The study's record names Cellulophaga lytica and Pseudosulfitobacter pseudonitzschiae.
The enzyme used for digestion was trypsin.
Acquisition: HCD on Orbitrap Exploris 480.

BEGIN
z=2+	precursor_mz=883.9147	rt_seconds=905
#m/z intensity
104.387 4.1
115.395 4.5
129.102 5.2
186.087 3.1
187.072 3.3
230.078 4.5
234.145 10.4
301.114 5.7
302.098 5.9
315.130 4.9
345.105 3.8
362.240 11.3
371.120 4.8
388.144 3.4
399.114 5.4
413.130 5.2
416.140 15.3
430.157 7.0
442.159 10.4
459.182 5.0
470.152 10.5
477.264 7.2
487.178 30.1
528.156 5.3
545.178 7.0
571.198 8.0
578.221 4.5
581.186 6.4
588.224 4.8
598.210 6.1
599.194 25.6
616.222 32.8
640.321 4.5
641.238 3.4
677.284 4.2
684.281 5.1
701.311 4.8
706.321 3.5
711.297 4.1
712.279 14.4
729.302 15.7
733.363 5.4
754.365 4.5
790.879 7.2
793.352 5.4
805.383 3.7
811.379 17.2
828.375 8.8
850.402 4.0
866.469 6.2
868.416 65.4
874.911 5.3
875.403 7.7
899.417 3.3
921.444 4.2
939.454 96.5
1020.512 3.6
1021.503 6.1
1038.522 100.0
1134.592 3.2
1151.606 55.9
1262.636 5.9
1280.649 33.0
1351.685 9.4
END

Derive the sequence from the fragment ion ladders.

The neutral mass of the precursor (m/z 883.9147, 2+) is 1765.815 Da.

Series: y; read from: C-terminus; start: water plus a proton (19.018):
y2 234.145: +215.127 = a gap (could be K + S, in either order)
y3 362.240: +128.095 = K
y4 477.264: +115.024 = D
y5 640.321: +163.057 = Y
y6 754.365: +114.044 = N
y ion 868.416: +114.051 = perhaps N, or G + G
y ion 939.454: +71.038 = A
y ion 1038.522: +99.068 = V
y ion 1151.606: +113.084 = L/I
y ion 1280.649: +129.043 = E
y ion 1351.685: +71.036 = A
Spacing between the final y ion and MH+: 415.14 = a gap, left open

b ions read from the N-terminal end; the starting point is a proton (1.007):
b ion 187.072: +186.065 = a gap (could be W, or A + D, or E + G, in either order)
b ion 302.098: +115.026 = D
b ion 416.140: +114.042 = N
b ion 487.178: +71.038 = A
b ion 616.222: +129.044 = E
b ion 729.302: +113.080 = L/I
b ion 828.375: +99.073 = V
b ion 899.417: +71.042 = A

The steps fix {186.065}DNAELVA{114.051}NYDK{215.127}, where a mass stands for residues that they leave open. L stands for leucine or isoleucine, which have the same mass.

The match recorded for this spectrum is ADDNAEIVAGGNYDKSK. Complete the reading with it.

- AD: calculated 186.064, observed 186.065
- GG: calculated 114.043, observed 114.051
- SK: calculated 215.127, observed 215.127
Total: 1765.812 Da calculated, 1765.815 Da from the precursor.

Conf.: confident
Ions assigned:
* 129.102 = y1-H2O
* 186.087 = internal NA
* 187.072 = b2
* 230.078 = internal DN
* 234.145 = y2
* 301.114 = internal DNA
* 302.098 = b3
* 315.130 = internal NAE
* 345.105 = internal DDN
* 362.240 = y3
* 388.144 = a4
* 399.114 = b4-NH3
* 416.140 = b4
* 430.157 = internal DNAE
* 459.182 = a5
* 470.152 = b5-NH3
* 477.264 = y4
* 487.178 = b5
* 588.224 = a6
* 598.210 = b6-H2O
* 599.194 = b6-NH3
* 616.222 = b6
* 640.321 = y5
* 701.311 = a7
* 711.297 = b7-H2O
* 712.279 = b7-NH3
* 729.302 = b7
* 733.363 = y14^2+
* 754.365 = y6
* 790.879 = y15^2+
* 828.375 = b8
* 850.402 = y8-H2O
* 868.416 = y8
* 874.911 = parent-H2O^2+
* 875.403 = parent-NH3^2+
* 899.417 = b9
* 921.444 = y9-H2O
* 939.454 = y9
* 1020.512 = y10-H2O
* 1021.503 = y10-NH3
* 1038.522 = y10
* 1134.592 = y11-NH3
* 1151.606 = y11
* 1262.636 = y12-H2O
* 1280.649 = y12
* 1351.685 = y13